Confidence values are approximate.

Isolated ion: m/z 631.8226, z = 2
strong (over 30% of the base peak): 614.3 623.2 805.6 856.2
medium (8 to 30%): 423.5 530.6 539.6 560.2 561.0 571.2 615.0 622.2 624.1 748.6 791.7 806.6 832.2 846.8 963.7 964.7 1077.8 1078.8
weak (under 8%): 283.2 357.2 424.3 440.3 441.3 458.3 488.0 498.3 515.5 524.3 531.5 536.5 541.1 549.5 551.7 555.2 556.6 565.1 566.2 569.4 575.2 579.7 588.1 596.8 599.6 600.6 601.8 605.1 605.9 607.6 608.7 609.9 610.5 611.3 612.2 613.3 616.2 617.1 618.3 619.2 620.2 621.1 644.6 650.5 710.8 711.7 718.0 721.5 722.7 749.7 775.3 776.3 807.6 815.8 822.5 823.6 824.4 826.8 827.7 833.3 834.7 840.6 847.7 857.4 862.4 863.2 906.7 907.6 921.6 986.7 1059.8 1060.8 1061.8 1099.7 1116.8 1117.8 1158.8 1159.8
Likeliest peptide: NANGTGPDIYLK
Confidence: confident
Other candidates: none
Chemical formula: C55H87N15O19
Mass error: +0.3 ppm
Measured neutral mass: 1261.631 Da
Stretches of unproven order: N1-A2, P7-D8, Y10-L11
Fragment ions: y3 at 423.5, y4 at 536.5, y6 at 748.6, y7 at 805.6, y8 at 906.7, y9 at 963.7, y10 at 1077.8, y10++ at 539.6, b5 at 458.3, b9 at 840.6, b11 at 1116.8, y10-NH3 at 1060.8, y10-H2O++ at 530.6, b3-NH3 at 283.2, b5-NH3 at 441.3, b6-NH3 at 498.3, b9-H2O at 822.5, b9-NH3 at 823.6, b11-NH3 at 1099.7, parent-H2O++ at 623.2, y3 13C at 424.3, y6 13C at 749.7, y7 13C at 806.6, y8 13C at 907.6, y9 13C at 964.7, y10-NH3 13C at 1061.8, y10 13C at 1078.8, b11 13C at 1117.8

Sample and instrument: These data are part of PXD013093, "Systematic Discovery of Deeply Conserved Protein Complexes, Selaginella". The specimen is from Selaginella moellendorffii. The protein sample was treated with trypsin for digestion. Measurements were performed with Orbitrap Fusion Lumos as the instrument. MS2 resolution: low (0.5 m/z tolerance).